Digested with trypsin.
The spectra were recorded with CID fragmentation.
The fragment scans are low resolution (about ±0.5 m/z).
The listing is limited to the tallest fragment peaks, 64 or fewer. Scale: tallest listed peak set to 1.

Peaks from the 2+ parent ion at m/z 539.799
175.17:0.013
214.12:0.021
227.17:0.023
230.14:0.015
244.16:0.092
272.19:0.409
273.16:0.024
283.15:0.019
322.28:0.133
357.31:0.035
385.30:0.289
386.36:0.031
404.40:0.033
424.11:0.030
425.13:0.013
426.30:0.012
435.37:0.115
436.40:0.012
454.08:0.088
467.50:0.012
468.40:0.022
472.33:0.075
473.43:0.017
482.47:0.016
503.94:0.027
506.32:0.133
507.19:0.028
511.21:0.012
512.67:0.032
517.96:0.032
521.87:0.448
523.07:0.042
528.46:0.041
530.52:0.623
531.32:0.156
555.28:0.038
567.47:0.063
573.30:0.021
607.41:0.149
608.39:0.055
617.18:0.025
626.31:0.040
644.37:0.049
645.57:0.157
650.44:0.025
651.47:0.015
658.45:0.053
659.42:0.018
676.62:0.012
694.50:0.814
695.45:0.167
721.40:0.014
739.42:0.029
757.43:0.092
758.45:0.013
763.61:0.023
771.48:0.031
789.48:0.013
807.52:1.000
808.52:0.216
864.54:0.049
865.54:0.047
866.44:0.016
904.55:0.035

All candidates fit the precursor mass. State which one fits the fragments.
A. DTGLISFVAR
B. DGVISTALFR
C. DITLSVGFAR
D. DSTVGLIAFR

Candidate B. Matched b and y ions: 3 for A, 17 for B, 4 for C and 8 for D.

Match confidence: 0.99
Peak labels: 175.17 y1 | 244.16 a3 | 272.19 b3 | 322.28 y2 | 357.31 a4 | 385.30 b4 | 386.36 b4 iso1 | 404.40 y7^2+ | 435.37 y3 | 436.40 y3 iso1 | 454.08 y8^2+ | 472.33 b5 | 473.43 b5 iso1 | 506.32 y4 | 507.19 y4 iso1 | 530.52 p-H2O^2+ | 555.28 b6-H2O | 573.30 b6 | 607.41 y5 | 608.39 y5 iso1 | 626.31 b7-H2O | 644.37 b7 | 694.50 y6 | 695.45 y6 iso1 | 739.42 b8-H2O | 757.43 b8 | 758.45 b8 iso1 | 807.52 y7 | 808.52 y7 iso1 | 904.55 b9